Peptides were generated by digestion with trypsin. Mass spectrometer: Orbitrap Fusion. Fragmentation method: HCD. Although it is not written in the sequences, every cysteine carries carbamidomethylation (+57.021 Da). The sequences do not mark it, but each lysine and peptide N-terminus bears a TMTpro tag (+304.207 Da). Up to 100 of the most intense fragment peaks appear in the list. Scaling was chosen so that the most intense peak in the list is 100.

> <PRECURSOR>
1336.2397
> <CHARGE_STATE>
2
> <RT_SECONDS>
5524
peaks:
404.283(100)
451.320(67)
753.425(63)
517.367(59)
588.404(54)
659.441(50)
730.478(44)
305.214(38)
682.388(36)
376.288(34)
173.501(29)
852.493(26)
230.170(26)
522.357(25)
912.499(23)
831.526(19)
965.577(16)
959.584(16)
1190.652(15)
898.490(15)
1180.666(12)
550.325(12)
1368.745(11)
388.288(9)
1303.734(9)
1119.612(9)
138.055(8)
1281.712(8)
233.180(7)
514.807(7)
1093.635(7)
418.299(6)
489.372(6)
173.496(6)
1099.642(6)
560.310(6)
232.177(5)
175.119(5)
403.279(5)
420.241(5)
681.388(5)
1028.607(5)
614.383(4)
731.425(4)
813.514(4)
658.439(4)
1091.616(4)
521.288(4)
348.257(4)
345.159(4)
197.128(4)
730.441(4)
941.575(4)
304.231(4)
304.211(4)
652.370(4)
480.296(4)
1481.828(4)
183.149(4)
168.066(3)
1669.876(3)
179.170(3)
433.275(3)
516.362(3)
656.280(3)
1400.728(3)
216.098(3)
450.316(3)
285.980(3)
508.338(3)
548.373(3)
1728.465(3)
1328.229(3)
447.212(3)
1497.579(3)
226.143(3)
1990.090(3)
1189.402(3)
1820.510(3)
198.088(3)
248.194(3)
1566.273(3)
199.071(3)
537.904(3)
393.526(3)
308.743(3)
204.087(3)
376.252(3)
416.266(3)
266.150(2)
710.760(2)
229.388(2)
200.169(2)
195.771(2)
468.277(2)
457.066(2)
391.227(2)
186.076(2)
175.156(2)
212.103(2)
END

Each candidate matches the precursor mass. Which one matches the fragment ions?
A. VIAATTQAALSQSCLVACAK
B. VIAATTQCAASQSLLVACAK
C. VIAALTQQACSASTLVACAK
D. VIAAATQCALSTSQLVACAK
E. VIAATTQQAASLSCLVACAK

D - VIAAATQCALSTSQLVACAK. Ion types: b and y; matched: 11 for A, 11 for B, 11 for C, 22 for D and 11 for E.

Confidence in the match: confident, 99%
What each peak is:
198.088 int(SQ-H2O)
216.098 int(SQ)
305.214 intact tag
345.159 int(CAL)
376.288 a_1
404.283 b_1
451.320 y_1
489.372 a_2
517.367 b_2
522.357 y_2
588.404 b_3
659.441 b_4
682.388 y_3
730.478 b_5
753.425 y_4
813.514 b_6-H2O
831.526 b_6
852.493 y_5
941.575 b_7-H2O
959.584 b_7
965.577 y_6
1091.616 a_8
1093.635 y_7
1119.612 b_8
1180.666 y_8
1190.652 b_9
1281.712 y_9
1303.734 b_10
1368.745 y_10
1481.828 y_11
1990.090 b_17